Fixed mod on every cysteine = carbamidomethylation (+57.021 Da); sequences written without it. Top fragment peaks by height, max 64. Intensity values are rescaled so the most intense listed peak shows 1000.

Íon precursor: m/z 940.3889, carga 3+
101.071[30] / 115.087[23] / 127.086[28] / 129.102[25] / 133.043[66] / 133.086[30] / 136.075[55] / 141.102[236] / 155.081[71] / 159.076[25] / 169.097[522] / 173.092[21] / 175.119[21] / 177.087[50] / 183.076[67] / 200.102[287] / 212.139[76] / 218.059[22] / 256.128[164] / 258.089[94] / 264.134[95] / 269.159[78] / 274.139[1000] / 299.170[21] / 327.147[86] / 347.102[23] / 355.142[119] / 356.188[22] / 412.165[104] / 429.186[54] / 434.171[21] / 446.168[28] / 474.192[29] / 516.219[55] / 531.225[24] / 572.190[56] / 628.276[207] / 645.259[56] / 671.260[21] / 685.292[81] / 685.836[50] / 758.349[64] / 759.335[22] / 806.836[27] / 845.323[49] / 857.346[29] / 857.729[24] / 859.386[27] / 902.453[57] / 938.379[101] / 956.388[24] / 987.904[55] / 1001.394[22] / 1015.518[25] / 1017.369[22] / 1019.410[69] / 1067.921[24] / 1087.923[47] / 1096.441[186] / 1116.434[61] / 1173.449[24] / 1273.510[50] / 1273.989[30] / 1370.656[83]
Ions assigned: 101.071 -> Q immonium, 127.086 -> int GP-CO, 133.043 -> C(cam) immonium, 136.075 -> Y immonium, 141.102 -> int PA-CO, 155.081 -> int GP, 159.076 -> y2-H2O+, 169.097 -> int PA, 177.087 -> y2+, 183.076 -> b2-NH3+, 200.102 -> b2+, 218.059 -> int GC, 256.128 -> y3-H2O+, 258.089 -> int CP, 274.139 -> y3+, 299.170 -> b3+, 347.102 -> int GCE, 355.142 -> int PPC, 356.188 -> b4+, 412.165 -> int CGPP, 434.171 -> y4+, 446.168 -> int VGCE, 516.219 -> b5+, 531.225 -> y5+, 628.276 -> y6+, 645.259 -> b6+, 685.292 -> y7+, 758.349 -> b7+, 845.323 -> y8+, 859.386 -> b8+, 938.379 -> b16++, 987.904 -> b17++, 1001.394 -> b9-H2O+, 1019.410 -> b9+, 1067.921 -> b18++, 1087.923 -> b19-NH3++, 1096.441 -> b19++, 1273.510 -> b22++
Ranked matches: {"AQVGCEITCPENSHYEVCGPPCPAS": 0.99}
PTMs: only the fixed ones
Chemical formula: C115H175N33O42S4
Monoisotopic mass: 2818.1455 Da
Error: -0.2 ppm
Protein: IgGFc-binding protein (FCGBP, Q9Y6R7)
Protein's organism: Homo sapiens
Neutral mass: 2818.145 Da
Residues the ladder does not order: A1-Q2, P10-E16, A24-S25

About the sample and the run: Organism: Homo sapiens. The sample: material: colorectal tissue, microdissected cells (FFPE); clinical group: normal mucosa. Fragmentation: HCD.